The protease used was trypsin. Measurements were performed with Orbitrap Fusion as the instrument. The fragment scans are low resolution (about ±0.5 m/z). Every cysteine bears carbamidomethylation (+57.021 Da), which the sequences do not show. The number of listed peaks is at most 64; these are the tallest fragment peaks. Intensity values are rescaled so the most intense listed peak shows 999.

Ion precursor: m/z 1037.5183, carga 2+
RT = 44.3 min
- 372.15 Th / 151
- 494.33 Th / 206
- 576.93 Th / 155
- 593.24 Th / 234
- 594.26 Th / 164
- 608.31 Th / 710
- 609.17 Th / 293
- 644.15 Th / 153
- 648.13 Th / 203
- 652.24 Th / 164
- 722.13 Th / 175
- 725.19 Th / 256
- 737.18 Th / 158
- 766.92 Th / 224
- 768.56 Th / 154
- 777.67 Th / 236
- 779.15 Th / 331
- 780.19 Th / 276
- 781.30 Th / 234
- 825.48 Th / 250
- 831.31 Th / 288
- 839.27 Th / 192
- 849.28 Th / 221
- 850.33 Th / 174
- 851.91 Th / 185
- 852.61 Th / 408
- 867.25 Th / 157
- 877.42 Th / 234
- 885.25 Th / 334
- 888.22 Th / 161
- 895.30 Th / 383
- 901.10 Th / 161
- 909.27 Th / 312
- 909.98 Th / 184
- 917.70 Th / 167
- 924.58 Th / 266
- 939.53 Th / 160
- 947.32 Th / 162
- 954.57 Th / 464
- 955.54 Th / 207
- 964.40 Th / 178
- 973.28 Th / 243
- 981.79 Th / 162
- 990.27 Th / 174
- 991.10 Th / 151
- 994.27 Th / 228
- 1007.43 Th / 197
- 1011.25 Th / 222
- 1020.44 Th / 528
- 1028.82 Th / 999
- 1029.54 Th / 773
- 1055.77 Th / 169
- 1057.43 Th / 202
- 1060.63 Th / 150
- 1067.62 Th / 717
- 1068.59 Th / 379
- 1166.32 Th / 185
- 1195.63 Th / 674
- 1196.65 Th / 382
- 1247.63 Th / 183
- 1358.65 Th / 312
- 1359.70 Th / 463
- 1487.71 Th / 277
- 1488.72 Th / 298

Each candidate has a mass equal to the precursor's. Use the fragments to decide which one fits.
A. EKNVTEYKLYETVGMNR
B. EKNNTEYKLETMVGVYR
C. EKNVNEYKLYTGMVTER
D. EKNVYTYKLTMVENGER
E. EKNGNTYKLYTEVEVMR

Candidate B: EKNNTEYKLETMVGVYR. b and y ions with a match: 4 for A, 13 for B, 5 for C, 4 for D and 6 for E.

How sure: almost certain, 99%
Peak assignments: [(494.33, "y4"), (593.24, "y5"), (825.48, "y7"), (954.57, "y8"), (1067.62, "y9"), (1195.63, "y10"), (1358.65, "y11"), (1487.71, "y12"), (851.91, "y14^2"), (909.27, "y15^2"), (973.28, "y16^2"), (372.15, "b3"), (1007.43, "b8"), (1028.82, "p-H2O^2"), (955.54, "y8 13C"), (1068.59, "y9 13C"), (1196.65, "y10 13C"), (1488.72, "y12 13C")]